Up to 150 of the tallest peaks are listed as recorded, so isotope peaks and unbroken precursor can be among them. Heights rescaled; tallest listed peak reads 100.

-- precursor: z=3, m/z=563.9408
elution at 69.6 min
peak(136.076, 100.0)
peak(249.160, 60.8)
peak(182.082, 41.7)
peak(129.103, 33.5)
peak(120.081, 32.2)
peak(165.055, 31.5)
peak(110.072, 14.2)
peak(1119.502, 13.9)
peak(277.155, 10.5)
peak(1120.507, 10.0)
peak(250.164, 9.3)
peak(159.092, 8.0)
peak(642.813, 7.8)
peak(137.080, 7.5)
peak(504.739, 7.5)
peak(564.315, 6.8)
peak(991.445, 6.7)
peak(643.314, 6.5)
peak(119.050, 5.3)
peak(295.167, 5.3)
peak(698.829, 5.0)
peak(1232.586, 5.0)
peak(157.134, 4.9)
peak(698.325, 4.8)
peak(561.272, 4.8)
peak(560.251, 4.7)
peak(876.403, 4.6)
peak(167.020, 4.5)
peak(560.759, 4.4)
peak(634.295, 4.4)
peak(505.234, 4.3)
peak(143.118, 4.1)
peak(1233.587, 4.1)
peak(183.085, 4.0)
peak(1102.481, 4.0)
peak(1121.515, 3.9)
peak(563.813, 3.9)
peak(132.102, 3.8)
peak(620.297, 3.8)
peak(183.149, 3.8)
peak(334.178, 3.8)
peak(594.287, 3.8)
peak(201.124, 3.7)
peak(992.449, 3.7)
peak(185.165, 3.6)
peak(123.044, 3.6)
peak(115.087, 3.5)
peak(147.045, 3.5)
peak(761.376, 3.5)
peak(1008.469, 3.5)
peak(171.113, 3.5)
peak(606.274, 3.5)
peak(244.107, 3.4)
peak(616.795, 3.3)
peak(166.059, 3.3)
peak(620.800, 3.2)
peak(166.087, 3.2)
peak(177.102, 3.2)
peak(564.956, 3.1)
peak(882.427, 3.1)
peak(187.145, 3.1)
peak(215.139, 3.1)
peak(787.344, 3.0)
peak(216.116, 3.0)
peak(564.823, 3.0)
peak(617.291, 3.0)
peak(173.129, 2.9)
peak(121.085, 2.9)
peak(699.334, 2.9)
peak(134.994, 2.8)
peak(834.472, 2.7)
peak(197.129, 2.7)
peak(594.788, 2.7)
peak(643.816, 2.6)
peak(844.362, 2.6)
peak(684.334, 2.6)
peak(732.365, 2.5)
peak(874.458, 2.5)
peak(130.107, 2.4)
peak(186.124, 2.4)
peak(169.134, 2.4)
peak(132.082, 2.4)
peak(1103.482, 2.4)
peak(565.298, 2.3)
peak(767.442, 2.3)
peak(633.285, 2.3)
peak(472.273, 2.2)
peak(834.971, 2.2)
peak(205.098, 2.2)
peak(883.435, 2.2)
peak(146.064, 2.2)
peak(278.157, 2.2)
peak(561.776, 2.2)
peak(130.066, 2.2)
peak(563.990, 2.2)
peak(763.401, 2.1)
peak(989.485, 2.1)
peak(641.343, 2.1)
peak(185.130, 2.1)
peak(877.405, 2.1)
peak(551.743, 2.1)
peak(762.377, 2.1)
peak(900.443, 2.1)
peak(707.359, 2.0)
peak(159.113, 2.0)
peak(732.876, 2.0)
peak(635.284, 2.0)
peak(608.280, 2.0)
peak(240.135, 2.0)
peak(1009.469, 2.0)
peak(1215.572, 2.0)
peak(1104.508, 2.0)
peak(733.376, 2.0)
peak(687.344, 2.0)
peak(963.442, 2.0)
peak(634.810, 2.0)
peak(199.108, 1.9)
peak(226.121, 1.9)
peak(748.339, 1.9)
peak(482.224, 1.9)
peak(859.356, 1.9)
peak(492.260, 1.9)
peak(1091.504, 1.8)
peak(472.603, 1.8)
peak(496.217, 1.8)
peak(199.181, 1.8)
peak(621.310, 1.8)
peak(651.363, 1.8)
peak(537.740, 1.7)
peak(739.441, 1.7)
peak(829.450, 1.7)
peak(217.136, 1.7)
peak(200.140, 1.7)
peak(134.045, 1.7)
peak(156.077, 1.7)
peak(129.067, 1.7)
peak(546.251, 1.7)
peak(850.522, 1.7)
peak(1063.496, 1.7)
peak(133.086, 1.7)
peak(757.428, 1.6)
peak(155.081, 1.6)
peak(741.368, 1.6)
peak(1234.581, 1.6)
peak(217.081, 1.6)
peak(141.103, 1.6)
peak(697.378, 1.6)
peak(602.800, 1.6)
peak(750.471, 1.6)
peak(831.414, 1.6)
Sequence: YIGWDKHYGFQLY
Estimated confidence: firm
Mods: none
Monoisotopic mass: 1688.7987 Da
Bonds covered: 9 of 12
Protein: Proteasome subunit alpha type-4 (PSMA4, P25789)
Residues: 136-148
Fragment ions: 182.082 y1, 295.167 y2, 277.155 b2, 334.178 b3, 635.284 b5, 900.443 b7, 1063.496 b8, 560.759 b9(2+), 634.295 b10(2+), 698.325 b11(2+), 698.829 y11-NH3(2+), 882.427 b7-H2O, 249.160 a2, 143.118 internal IG-CO, 171.113 internal IG, 177.102 internal GF-CO, 205.098 internal GF, 244.107 internal GW, 496.217 internal YGFQ, 110.072 Imm-H, 120.081 Imm-F, 136.076 Imm-Y, 159.092 Imm-W, 121.085 Imm-F iso1, 137.080 Imm-Y iso1, 183.085 y1 iso1, 250.164 a2 iso1, 278.157 b2 iso1, 699.334 y11-NH3(2+) iso1, 883.435 b7-H2O iso1

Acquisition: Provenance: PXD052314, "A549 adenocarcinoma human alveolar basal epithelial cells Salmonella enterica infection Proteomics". The study's record names Escherichia coli and Homo sapiens. Sample conditions: strain: A549; material: cells. Digestion enzyme: none used. Spectra were recorded on Orbitrap Exploris 480 using HCD fragmentation.